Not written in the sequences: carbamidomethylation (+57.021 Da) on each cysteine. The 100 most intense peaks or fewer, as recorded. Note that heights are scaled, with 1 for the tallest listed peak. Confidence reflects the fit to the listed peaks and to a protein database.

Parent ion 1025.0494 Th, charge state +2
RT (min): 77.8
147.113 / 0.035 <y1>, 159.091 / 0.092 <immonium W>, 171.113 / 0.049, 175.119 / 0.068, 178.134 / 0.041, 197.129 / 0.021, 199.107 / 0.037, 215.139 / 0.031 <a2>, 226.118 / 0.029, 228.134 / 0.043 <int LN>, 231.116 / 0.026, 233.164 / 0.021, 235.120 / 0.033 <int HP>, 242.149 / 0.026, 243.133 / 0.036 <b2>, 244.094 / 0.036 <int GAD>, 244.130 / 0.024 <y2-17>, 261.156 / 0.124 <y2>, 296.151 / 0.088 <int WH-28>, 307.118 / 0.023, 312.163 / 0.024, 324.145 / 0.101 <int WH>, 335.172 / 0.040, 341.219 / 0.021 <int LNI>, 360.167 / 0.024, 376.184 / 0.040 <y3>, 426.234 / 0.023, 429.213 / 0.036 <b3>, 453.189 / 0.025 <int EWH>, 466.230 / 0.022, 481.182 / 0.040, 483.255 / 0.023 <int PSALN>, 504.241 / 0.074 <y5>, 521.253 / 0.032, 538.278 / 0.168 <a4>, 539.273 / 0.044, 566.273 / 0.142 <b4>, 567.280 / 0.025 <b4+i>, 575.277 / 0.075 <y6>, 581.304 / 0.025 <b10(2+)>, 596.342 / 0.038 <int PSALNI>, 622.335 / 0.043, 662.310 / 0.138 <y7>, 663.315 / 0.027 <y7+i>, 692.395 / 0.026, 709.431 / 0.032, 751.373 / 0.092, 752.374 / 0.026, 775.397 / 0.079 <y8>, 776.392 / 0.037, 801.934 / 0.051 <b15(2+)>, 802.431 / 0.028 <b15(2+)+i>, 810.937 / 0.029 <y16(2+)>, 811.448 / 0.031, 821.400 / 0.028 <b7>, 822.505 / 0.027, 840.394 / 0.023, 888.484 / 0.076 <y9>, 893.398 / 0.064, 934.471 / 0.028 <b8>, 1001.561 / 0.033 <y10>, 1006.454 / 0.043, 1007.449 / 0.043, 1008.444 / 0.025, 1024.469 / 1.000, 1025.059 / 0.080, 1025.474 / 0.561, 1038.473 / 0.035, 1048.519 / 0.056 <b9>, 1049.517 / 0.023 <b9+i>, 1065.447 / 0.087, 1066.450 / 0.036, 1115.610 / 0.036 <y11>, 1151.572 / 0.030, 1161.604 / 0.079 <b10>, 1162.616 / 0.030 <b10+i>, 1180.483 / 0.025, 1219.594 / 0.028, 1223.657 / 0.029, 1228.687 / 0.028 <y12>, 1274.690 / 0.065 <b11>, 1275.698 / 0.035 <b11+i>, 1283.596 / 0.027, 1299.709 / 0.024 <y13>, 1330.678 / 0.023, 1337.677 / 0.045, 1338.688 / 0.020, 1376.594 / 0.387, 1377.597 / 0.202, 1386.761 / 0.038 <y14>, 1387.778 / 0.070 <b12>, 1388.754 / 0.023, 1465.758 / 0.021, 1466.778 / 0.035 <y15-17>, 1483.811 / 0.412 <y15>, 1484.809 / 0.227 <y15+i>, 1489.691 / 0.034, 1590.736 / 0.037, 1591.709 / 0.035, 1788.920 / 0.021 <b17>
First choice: IEWHPSALNILLSAGADNK (fairly high, 90%)
PTMs: none; Molecular formula: C92H145N25O28; Theoretical neutral mass: 2048.0691 Da; Error: +7.4 ppm; Matched intensity: 44%; Bonds covered: 17 of 18; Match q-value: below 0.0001; Protein's organism: Dreissena polymorpha; Measured neutral mass: 2048.084 Da; Order not fixed by the main ion series: I1-E2

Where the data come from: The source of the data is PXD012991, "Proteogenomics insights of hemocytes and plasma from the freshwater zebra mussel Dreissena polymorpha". Sample species: Dreissena polymorpha. Protein cleavage by trypsin. The spectra were recorded on Q Exactive.